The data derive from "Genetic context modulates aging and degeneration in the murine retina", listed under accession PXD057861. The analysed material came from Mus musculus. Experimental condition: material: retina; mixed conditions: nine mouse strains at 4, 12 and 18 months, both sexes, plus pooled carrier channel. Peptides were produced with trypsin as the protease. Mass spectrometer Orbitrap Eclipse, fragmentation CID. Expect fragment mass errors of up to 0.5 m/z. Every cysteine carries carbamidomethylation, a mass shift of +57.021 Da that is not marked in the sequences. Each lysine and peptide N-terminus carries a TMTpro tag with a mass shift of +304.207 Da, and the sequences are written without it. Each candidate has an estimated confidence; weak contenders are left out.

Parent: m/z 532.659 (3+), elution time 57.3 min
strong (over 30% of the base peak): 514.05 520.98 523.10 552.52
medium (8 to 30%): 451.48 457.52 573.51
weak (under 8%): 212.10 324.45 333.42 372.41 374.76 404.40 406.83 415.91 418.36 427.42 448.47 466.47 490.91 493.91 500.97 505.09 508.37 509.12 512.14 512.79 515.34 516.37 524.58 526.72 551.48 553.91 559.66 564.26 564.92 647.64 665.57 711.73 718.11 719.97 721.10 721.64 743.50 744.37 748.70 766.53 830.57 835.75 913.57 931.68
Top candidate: VQPNSTLTK
ID confidence: firm
Close rivals: n/a
Molecular formula: C58[13C]14H124N14[15N]4O21
Calculated mass: 1594.9540 Da
Matched intensity: 70%
Cleavages seen: 6 of 8
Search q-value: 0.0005
Taxon: Mus musculus
Observed mass: 1594.955 Da
Stretches of unproven order: Q2-N4
Peak labels: 372.41 -> b(4)(2+); 404.40 -> b(1); 415.91 -> b(5)(2+); 418.36 -> y(5)-H2O(2+); 427.42 -> y(5)(2+); 451.48 -> y(1); 457.52 -> b(6)-H2O(2+); 466.47 -> b(6)(2+); 514.05 -> b(7)-H2O(2+); 515.34 -> b(2)-NH3; 516.37 -> b(2)-NH3 M+1; 523.10 -> b(7)(2+); 552.52 -> y(2); 573.51 -> b(8)(2+); 647.64 -> y(3)-H2O; 665.57 -> y(3); 743.50 -> b(4); 744.37 -> b(4) M+1; 830.57 -> b(5); 931.68 -> b(6)